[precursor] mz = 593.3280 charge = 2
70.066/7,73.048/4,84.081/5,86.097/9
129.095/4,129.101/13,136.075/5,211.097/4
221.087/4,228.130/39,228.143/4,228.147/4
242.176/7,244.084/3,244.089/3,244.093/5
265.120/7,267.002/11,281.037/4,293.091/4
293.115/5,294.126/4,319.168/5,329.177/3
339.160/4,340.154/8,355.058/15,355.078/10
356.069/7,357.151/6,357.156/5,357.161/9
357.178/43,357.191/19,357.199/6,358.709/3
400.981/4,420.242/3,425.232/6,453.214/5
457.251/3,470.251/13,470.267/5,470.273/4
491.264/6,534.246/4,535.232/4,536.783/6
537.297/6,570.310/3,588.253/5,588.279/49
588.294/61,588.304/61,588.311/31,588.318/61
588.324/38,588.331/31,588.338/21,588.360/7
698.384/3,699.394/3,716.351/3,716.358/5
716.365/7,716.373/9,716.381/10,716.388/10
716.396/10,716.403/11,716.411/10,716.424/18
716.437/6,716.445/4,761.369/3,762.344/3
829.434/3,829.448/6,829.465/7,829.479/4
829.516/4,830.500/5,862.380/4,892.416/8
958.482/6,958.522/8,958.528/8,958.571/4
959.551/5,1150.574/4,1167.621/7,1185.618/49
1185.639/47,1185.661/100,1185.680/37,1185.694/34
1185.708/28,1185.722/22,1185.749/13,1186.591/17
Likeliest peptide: LNELKPATGSR
Confidence: very strong
Mods: none; Calculated monoisotopic mass: 1184.6513 Da; Intensity explained: 24%; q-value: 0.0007; Source protein: Large ribosomal subunit protein uL15 (rplO, A5VLI6); Position in protein: 3-13; Organism: Limosilactobacillus reuteri; Residues whose order the peaks leave open: A7-T8, G9-R11
Peaks accounted for: 319.168: y3 | 491.264: y5 | 588.311: y6 | 716.403: y7 | 358.709: y7^2+ | 829.479: y8 | 958.528: y9 | 536.783: y10^2+ | 228.130: b2 | 357.178: b3 | 470.267: b4 | 570.310: y6-H2O | 698.384: y7-H2O | 699.394: y7-NH3 | 339.160: b3-H2O | 340.154: b3-NH3 | 425.232: b8-H2O^2+ | 329.177: a3 | 1185.661: prec | 70.066: Imm-P | 84.081: Imm-K-NH3 | 86.097: Imm-L/I

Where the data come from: The study characterizes membrane vesicles shed by Lactobacillus species and compares the protein content of purified vesicles with that of the producing cell pellets. Vesicles and pellets were harvested at 60 h from anaerobic MRS cultures in biological triplicate and analysed by shotgun proteomics. Experimental condition: organism: Lactobacillus reuteri; strain: ATCC 23272; material: cell pellet; time: 60 h growth; medium: MRS broth, anaerobic. Peptides were produced with trypsin as the protease. The peptides were measured on TripleTOF 5600.